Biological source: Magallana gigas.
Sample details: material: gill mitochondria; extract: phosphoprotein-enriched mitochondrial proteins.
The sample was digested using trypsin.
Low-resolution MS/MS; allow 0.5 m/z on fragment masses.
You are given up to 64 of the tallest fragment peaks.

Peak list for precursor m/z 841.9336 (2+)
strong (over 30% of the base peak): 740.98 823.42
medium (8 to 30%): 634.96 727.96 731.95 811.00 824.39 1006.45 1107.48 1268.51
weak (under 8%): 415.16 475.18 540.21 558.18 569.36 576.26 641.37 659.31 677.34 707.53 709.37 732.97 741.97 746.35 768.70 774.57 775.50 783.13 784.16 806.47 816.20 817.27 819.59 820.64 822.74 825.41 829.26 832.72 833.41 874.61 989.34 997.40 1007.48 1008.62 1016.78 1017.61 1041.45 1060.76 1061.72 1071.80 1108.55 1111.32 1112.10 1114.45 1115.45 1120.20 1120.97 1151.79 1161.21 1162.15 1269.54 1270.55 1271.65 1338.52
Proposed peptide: TTPLYTPSIIEEYR
Confidence in the match: confident
Close rivals: none
Modifications: none
Chemical formula: C77H119N17O25
Mass error: -2.2 ppm
Bond coverage: 5 of 13
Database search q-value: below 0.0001
Neutral mass: 1681.853 Da
Order taken from the database: P3-L4, P7-I9, I10-R14
Interpreted peaks: 558.18: b5-H2O; 659.31: b6-H2O; 677.34: b6; 709.37: y5; 731.95: y12-H2O++; 740.98: y12++; 1006.45: y8; 1007.48: y8 isotope; 1107.48: y9; 1108.55: y9 isotope; 1270.55: y10; 1271.65: y10 isotope